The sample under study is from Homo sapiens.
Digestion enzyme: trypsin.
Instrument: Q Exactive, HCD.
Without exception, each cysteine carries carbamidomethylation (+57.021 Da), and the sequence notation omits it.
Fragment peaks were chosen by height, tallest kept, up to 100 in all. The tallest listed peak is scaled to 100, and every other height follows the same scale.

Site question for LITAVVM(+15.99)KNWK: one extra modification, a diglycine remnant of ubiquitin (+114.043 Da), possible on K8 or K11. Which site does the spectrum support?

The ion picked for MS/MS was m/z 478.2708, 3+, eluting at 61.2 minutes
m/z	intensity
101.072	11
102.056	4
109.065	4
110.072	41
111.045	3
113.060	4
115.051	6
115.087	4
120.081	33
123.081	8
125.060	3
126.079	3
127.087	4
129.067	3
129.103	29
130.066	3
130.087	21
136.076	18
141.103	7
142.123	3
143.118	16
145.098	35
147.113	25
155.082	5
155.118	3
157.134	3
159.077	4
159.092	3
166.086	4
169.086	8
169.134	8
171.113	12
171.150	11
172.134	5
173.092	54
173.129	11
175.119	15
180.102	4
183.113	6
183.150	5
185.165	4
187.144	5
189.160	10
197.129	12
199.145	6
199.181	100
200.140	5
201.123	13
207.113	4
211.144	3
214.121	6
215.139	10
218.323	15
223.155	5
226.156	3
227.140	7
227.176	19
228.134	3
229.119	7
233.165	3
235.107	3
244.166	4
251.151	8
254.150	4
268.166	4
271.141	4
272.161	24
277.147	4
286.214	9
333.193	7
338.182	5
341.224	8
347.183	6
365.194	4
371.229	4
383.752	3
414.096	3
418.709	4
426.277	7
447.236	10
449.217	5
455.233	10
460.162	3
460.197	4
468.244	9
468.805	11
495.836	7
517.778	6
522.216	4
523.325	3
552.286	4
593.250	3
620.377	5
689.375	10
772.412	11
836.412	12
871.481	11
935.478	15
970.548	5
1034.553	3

Modified at K8: LITAVVM(+15.99)K(+114.04)NWK. y1 at 147.113 and y2 at 333.193 will fit K8 but will not fit K11.

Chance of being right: 0.99
Ion assignments:
  129.10 y1-H2O
  130.09 y1-NH3
  147.11 y1
  159.09 Imm-W
  199.18 a2
  227.18 b2
  254.15 int TAV-H2O
  272.16 int TAV
  333.19 y2
  371.23 int TAVV
  418.71 y5 2+
  447.24 y3
  468.24 y6 2+
  517.78 y7 2+
  689.38 y4
  772.41 y5-CH4SO
  836.41 y5
  871.48 y6-CH4SO
  935.48 y6
  970.55 y7-CH4SO
  1034.55 y7